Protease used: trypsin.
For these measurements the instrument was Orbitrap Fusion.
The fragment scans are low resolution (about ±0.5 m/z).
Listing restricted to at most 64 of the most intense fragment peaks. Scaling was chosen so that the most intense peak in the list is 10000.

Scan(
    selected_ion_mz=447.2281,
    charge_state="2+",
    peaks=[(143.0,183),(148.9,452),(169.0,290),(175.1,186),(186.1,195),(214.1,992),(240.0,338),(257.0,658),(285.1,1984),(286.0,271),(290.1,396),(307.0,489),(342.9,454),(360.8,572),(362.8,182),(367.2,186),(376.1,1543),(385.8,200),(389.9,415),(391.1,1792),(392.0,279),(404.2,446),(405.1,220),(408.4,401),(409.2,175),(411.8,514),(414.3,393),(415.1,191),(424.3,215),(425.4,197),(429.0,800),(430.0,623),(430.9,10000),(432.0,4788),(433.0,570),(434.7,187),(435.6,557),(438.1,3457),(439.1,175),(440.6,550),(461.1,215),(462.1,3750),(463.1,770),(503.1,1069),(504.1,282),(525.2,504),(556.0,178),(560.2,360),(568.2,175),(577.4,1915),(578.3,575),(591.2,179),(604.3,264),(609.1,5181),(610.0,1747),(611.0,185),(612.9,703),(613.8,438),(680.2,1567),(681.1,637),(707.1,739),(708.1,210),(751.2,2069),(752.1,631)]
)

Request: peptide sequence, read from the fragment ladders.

Precursor record: m/z 447.2281 | charge 2+ | neutral mass 892.442 Da.

y series, C-terminal residue first, counted from water plus a proton (19.018):
y2 290.1: +271.1 = a mass that would fit D + R
y3 391.1: +101.0 = T
y4 462.1: +71.0 = A
y5 609.1: +147.0 = F
y6 680.2: +71.1 = A
y7 751.2: +71.0 = A
Last y -> MH+ (whole peptide): 142.2 = maybe A + A

b series | from N-terminus | start H+ (1.007):
b 214.1: +213.1 = a mass that would fit G + R, or N + V
b 285.1: +71.0 = A
b 503.1: +218.0 = a mass that would fit A + F, or A + M(+15.99), or M + S
b 604.3: +101.2 = T
From the end of the b ladder to the whole peptide (MH+, less water): 271.1 = a mass that would fit D + R

Reading, N- to C-terminus: {142.2}AAFAT{271.1} (unresolved stretches are given as masses).

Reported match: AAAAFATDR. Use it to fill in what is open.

- AA: calculated 142.074, observed 142.2
- DR: calculated 271.128, observed 271.1
The whole peptide comes to 892.440 Da, against 892.442 measured.

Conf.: 0.99
Peak annotations: 290.1 = y2+, 391.1 = y3+, 462.1 = y4+, 609.1 = y5+, 680.2 = y6+, 751.2 = y7+, 376.1 = y7++, 214.1 = b3+, 285.1 = b4+, 503.1 = b6+, 604.3 = b7+, 257.0 = a4+, 438.1 = prec-H2O++, 392.0 = y3+ 13C, 463.1 = y4+ 13C, 504.1 = b6+ 13C, 610.0 = y5+ 13C, 681.1 = y6+ 13C, 752.1 = y7+ 13C